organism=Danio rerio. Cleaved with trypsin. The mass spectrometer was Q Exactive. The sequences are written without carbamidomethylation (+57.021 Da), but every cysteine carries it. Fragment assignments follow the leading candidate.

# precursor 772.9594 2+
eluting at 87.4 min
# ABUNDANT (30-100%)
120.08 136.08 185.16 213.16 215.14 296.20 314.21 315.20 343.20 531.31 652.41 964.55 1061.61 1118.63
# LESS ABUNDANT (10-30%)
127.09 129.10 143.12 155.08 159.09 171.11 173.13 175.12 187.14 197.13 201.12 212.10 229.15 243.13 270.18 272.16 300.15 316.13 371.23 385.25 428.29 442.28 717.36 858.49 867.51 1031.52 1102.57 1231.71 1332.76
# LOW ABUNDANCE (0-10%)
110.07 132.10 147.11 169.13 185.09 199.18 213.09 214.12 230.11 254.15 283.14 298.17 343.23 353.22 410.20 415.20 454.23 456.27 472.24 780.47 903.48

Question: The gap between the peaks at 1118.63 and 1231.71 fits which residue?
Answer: The step is 113.08; leucine or isoleucine (L/I) has residue mass 113.08 and matches it.

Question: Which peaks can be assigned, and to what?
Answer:
175.12: y1 +R
442.28: y4 +GPI
652.41: y6 +PI
780.47: y7 +Q
867.51: y8 +S
964.55: y9 +P
1061.61: y10 +P
531.31: y10^2
1118.63: y11 +G
1231.71: y12 +L
1332.76: y13 +T
213.16: b2 +VI
314.21: b3 +T
296.20: b3-H2O
185.16: a2
127.09: internal GP-CO
143.12: internal LG-CO
155.08: internal GP
171.11: internal LG
185.09: internal PS
187.14: internal IT-CO
197.13: internal IT-H2O
215.14: internal IT
254.15: internal TLG-H2O
272.16: internal TLG
410.20: internal PPSQ

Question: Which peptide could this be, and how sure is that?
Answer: VITLGPPSQPIGPIR (confident)

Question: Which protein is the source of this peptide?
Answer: Titin isoform X1 (ttn.2, A0AC58GHF7), residues 26349 to 26363.

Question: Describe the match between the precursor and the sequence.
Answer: We calculate m/z 772.9616, so the error is -2.8 ppm.

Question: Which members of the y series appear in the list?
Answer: y1, y4, y6, y7, y8, y9, y10, y11, y12 and y13.